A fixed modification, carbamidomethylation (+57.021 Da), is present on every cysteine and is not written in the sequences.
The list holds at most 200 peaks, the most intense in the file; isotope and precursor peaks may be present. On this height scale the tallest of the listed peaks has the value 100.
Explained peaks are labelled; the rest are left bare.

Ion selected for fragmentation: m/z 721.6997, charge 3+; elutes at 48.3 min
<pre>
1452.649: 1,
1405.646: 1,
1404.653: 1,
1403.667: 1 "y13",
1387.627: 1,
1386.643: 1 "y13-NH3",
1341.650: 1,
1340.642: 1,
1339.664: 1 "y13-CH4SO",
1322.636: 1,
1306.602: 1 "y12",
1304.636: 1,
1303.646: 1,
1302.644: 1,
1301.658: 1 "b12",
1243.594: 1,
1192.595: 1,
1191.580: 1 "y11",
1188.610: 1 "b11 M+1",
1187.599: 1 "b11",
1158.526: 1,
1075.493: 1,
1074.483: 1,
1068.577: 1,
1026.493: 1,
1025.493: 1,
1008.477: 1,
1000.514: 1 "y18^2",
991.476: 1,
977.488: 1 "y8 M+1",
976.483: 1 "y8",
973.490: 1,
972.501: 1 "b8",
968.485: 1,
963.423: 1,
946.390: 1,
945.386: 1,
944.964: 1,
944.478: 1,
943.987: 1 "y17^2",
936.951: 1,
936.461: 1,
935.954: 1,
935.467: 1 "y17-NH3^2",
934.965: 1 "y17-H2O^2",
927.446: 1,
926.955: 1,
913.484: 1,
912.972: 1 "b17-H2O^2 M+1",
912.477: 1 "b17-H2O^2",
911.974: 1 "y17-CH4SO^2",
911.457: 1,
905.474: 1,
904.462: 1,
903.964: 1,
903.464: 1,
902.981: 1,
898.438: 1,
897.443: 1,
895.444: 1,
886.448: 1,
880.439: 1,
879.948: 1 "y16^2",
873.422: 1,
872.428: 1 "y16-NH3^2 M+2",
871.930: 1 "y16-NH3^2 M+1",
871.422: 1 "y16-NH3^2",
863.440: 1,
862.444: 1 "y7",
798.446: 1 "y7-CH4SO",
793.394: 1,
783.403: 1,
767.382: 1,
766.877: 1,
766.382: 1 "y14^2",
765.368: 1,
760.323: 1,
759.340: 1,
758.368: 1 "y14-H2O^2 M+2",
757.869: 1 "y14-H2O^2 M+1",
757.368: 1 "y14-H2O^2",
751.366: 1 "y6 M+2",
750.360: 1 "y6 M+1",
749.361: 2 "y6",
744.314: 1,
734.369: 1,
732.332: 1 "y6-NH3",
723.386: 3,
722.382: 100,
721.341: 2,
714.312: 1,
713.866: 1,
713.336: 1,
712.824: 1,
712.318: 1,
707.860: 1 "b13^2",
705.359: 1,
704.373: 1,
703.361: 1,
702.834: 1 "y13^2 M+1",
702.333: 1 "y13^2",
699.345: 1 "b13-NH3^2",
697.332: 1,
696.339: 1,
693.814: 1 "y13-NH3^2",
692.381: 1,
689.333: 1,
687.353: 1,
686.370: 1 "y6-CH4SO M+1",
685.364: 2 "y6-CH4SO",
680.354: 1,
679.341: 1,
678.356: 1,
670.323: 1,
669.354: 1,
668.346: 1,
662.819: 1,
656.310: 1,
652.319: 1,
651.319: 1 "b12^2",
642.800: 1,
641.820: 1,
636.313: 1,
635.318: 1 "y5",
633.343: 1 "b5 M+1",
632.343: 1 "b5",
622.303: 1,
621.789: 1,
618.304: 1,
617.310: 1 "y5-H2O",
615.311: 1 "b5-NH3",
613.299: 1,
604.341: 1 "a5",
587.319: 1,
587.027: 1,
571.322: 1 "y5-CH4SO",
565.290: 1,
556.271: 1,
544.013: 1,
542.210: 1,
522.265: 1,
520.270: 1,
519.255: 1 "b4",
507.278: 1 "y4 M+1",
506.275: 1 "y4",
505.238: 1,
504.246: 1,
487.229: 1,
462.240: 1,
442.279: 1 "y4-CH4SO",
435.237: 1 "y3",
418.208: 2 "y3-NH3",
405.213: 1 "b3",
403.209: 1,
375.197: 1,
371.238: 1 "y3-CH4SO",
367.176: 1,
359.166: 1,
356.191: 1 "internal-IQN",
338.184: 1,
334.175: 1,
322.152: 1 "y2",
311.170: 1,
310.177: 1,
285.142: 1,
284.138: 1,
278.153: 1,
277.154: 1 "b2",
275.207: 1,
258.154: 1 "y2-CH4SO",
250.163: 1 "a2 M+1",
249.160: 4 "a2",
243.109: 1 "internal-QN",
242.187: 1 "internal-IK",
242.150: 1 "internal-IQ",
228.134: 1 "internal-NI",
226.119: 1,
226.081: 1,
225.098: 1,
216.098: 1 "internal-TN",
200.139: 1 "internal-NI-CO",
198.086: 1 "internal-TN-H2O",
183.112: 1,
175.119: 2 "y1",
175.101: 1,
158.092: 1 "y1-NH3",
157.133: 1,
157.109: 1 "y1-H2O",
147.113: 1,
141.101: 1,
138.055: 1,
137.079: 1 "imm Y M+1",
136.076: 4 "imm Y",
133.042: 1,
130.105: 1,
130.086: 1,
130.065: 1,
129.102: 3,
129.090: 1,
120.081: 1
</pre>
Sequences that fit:
- YIQNIKPN[Deamidated]GGTNINEALM[Oxidation]R, 0.98
Chemical formula: C92H151N27O31S | Calculated monoisotopic mass: 2162.0790 Da | Error: -0.8 ppm | Backbone bonds with an ion: 16 of 18 | From protein: Inter-alpha-trypsin inhibitor heavy chain 2 (itih2, A0A8C4NZU9) | Organism: Dicentrarchus labrax | Precursor neutral mass: 2162.077 Da

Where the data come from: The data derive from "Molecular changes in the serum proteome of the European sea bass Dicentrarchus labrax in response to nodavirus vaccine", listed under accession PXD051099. The sample was prepared from Dicentrarchus labrax. Sample conditions: material: blood serum. Cleavage enzyme: trypsin. Acquisition was done on Orbitrap Exploris 480.